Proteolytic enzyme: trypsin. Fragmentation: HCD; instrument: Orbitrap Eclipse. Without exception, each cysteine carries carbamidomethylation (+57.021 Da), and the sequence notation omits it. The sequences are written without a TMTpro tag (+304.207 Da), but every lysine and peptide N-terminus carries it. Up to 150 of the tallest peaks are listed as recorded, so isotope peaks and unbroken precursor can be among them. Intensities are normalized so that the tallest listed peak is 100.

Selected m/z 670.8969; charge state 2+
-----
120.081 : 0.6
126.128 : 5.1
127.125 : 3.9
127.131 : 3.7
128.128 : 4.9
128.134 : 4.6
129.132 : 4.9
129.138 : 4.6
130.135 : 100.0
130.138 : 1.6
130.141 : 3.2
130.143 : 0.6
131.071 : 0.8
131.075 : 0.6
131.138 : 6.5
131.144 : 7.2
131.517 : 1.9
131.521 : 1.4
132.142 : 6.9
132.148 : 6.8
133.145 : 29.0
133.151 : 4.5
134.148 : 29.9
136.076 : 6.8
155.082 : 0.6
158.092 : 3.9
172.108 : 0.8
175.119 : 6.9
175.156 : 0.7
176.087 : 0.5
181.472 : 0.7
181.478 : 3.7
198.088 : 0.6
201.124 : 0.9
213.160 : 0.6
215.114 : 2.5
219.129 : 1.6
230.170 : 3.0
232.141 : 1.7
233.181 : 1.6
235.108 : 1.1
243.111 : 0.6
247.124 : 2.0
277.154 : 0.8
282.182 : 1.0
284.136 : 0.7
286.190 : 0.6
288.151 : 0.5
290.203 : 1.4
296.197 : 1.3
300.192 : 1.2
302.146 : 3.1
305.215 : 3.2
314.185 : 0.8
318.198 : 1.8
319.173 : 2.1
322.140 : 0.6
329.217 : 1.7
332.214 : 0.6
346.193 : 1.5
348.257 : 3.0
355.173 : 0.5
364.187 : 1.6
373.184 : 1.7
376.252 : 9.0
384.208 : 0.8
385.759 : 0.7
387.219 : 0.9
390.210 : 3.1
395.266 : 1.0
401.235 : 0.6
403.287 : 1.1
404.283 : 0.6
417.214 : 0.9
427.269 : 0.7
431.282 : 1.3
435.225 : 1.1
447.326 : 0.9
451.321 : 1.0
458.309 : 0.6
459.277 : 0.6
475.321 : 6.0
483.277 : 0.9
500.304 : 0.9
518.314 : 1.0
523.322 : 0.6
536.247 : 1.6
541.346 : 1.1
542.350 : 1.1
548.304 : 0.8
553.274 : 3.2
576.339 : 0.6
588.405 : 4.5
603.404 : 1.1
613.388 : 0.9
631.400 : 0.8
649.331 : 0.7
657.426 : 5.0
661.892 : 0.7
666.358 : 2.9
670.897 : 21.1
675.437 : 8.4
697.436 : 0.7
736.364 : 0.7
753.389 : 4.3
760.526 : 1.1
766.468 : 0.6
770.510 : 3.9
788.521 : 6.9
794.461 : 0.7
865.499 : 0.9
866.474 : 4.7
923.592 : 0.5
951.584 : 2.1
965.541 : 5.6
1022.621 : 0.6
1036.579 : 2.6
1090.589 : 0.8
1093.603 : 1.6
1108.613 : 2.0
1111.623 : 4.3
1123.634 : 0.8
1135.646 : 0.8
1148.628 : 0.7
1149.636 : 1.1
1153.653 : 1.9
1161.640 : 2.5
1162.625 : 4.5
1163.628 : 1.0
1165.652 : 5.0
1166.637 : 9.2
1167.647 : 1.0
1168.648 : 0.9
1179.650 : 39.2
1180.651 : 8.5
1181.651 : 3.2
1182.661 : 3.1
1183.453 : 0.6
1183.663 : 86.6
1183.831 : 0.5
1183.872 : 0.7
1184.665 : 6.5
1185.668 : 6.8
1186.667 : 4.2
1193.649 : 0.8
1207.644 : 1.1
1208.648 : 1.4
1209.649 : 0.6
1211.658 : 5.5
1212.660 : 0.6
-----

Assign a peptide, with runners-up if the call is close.
AVLSLYASGR, near certain

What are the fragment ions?
126.13 -> reporter, 127.13 -> reporter, 127.13 -> reporter, 128.13 -> reporter, 128.13 -> reporter, 129.13 -> reporter, 129.14 -> reporter, 130.14 -> reporter, 130.14 -> reporter, 130.14 -> reporter, 130.14 -> reporter, 131.14 -> reporter, 131.14 -> reporter, 132.14 -> reporter, 132.15 -> reporter, 133.15 -> reporter, 133.15 -> reporter, 134.15 -> reporter, 136.08 -> imm Y, 158.09 -> y1-NH3+, 175.12 -> y1+, 215.11 -> y2-NH3+, 232.14 -> y2+, 282.18 -> int VLS-H2O, 300.19 -> int VLS, 302.15 -> y3-NH3+, 305.22 -> tag ion, 319.17 -> y3+, 322.14 -> int YAS, 348.26 -> a1+, 364.19 -> int SLY, 373.18 -> y4-NH3+, 376.25 -> b1+, 390.21 -> y4+, 435.23 -> int SLYA, 447.33 -> a2+, 475.32 -> b2+, 483.28 -> y9++, 536.25 -> y5-NH3+, 553.27 -> y5+, 588.41 -> b3+, 649.33 -> y6-NH3+, 657.43 -> b4-H2O+, 661.89 -> precursor-H2O++, 666.36 -> y6+, 670.90 -> precursor++, 675.44 -> b4+, 736.36 -> y7-NH3+, 753.39 -> y7+, 760.53 -> a5+, 770.51 -> b5-H2O+, 788.52 -> b5+, 866.47 -> y8+, 923.59 -> a6+, 951.58 -> b6+, 965.54 -> y9+, 1022.62 -> b7+

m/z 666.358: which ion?
At m/z 666.358: y6+, corresponding to the last 6 residues (LYASGR), charge 1+.

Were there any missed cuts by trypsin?
None were missed.

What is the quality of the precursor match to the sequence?
We calculate m/z 670.8965, so the error is +0.6 ppm.